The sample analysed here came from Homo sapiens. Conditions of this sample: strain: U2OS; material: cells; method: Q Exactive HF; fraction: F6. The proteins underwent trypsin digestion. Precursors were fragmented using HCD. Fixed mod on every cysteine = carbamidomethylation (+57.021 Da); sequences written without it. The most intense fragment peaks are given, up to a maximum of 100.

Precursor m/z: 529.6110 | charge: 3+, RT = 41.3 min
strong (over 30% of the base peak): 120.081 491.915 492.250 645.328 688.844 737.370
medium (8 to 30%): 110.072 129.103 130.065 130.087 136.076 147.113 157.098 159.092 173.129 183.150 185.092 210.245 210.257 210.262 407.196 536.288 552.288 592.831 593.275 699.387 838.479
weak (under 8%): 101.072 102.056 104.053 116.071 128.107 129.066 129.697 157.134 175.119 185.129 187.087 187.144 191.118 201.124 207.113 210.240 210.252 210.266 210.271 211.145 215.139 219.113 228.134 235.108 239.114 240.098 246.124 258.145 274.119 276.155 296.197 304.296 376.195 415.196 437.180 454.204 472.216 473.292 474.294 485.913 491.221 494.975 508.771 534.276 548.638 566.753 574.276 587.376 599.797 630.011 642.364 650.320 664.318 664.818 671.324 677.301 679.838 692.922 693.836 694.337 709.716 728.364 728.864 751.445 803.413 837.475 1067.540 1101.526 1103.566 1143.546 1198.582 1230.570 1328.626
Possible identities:
1) IPSWSGRPIWMEK (0.99)
PTMs: none; Precursor error: +2.3 ppm; Matched intensity: 58%; Bonds covered: 10 of 12; Protein: Serine/threonine-protein kinase D3 (PRKD3, O94806); Location: 250-262; Taxon: Homo sapiens; Measured neutral mass: 1585.811 Da; Residues whose order the peaks leave open: G6-R7, P8-I9
Fragment matches: 102.056 E immonium, 104.053 M immonium, 129.103 y1-H2O, 130.087 y1-NH3, 147.113 y1, 159.092 W immonium, 183.150 a2, 211.145 b2, 258.145 y2-H2O, 276.155 y2, 407.196 y3, 491.915 y12+++, 492.250 y12+++ isotope, 508.771 y8++, 552.288 y9++, 593.275 y4, 645.328 y10++, 671.324 int(PSWSGR), 679.838 y11-H2O++, 688.844 y11++, 728.364 y12-H2O++, 728.864 y12-NH3++, 737.370 y12++, 803.413 y6, 1103.566 y9